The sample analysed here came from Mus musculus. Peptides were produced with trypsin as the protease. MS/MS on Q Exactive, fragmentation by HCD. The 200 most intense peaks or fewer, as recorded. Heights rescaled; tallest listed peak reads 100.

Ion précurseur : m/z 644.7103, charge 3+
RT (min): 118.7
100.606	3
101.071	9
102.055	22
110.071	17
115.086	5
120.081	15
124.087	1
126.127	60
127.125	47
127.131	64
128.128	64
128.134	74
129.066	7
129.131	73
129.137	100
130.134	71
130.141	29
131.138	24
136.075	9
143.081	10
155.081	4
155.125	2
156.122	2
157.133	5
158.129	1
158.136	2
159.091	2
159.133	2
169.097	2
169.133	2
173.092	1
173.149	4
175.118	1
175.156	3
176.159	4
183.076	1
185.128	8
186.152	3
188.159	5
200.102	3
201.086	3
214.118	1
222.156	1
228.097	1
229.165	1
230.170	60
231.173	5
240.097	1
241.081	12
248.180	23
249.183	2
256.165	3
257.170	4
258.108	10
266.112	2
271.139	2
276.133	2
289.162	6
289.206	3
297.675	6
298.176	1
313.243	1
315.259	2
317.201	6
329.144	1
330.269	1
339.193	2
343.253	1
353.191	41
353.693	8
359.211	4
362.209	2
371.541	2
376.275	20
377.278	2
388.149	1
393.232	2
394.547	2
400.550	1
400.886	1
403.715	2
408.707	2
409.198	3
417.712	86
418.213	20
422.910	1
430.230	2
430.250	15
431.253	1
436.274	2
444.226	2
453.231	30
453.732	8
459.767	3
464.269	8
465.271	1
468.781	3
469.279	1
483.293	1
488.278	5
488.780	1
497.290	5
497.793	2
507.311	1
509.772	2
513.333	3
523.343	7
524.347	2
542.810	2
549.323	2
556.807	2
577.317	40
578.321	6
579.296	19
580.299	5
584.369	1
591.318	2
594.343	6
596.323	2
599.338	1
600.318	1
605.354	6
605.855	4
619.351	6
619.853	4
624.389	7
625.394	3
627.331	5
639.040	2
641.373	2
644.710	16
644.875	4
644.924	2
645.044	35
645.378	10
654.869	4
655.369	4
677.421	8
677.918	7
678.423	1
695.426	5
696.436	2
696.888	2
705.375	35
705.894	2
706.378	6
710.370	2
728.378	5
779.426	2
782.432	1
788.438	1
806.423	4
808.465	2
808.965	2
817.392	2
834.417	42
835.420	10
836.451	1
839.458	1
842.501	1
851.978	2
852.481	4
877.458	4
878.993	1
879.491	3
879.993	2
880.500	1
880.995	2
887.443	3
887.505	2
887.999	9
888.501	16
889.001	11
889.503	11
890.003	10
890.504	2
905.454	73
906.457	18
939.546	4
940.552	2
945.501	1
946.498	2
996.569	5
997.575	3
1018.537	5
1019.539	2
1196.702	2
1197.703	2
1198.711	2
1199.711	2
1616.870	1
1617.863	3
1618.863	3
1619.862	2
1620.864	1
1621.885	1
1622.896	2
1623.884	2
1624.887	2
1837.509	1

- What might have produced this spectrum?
  (tmt)-SFDK(tmt)GPFATFK(tmt) (99%)

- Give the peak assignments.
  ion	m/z
y1	376.275
y2	523.343
y3	624.389
y4	695.426
y5	842.501
y6	939.546
y7	996.569
y8(2+)	677.421
y10(2+)	808.465
b1	317.201
b2	464.269
b3	579.296
b4(2+)	468.781
b5(2+)	497.290
b7(2+)	619.351
b8(2+)	654.869
a1	289.206
a2	436.274
precursor-NH3(3+)	639.040
precursor(3+)	644.710
F immonium	120.081
whole tag	230.170
reporter	126.127
reporter	127.125
reporter	127.131
reporter	128.128
reporter	128.134
reporter	129.131
reporter	129.137
reporter	130.134
reporter	130.141
reporter	131.138
whole tag 13C	231.173
y1 13C	377.278
b2 13C	465.271
b4(2+) 13C	469.279
b5(2+) 13C	497.793
y2 13C	524.347
b3 13C	580.299
b7(2+) 13C	619.853
y3 13C	625.394
precursor(3+) 13C	645.044
precursor(3+) 13C2	645.378
b8(2+) 13C	655.369
y8(2+) 13C	677.918
y8(2+) 13C2	678.423
y4 13C	696.436
y10(2+) 13C	808.965
y6 13C	940.552
y7 13C	997.575

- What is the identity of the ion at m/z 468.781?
  Peak m/z 468.781 -> b4(2+): the first 4 residues (SFDK), charge 2+.

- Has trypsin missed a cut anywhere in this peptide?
  1, on the C-terminal side of K4.

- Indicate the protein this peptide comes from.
  WD repeat-containing protein 82 (Wdr82, Q8BFQ4), residues 178 to 188.

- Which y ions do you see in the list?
  y1, y2, y3, y4, y5, y6, y7, y8 and y10.